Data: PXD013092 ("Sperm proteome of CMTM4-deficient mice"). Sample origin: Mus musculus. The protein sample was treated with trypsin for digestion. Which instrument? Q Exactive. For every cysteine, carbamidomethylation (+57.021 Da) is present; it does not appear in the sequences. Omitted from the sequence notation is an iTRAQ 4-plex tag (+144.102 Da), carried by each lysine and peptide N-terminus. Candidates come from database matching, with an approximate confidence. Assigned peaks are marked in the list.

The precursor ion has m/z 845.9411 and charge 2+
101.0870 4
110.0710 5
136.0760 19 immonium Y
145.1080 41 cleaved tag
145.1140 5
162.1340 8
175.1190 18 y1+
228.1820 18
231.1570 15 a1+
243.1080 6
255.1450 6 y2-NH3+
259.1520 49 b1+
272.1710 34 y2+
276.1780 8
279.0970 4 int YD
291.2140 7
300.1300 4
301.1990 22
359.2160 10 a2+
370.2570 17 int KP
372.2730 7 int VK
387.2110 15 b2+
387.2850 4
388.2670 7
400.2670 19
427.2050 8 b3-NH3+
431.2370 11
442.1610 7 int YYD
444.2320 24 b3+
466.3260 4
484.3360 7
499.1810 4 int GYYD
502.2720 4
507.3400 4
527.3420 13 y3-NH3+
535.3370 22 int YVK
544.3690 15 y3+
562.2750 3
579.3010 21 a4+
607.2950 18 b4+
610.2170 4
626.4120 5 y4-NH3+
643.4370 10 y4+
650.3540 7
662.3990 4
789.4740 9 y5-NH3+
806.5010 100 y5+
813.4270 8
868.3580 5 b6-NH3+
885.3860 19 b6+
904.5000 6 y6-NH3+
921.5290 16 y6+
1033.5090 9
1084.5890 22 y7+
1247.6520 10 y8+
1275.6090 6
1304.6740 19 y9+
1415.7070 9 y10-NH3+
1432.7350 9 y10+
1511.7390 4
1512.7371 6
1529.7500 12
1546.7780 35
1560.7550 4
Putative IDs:
#1 NQGYYDYVKPR (very high)
Monoisotopic mass: 1689.8718 Da | Mass error: -2.5 ppm | Matched intensity: 71% | Taxon: Mus musculus | Measured neutral mass: 1689.868 Da | Order not shown by the fragments: none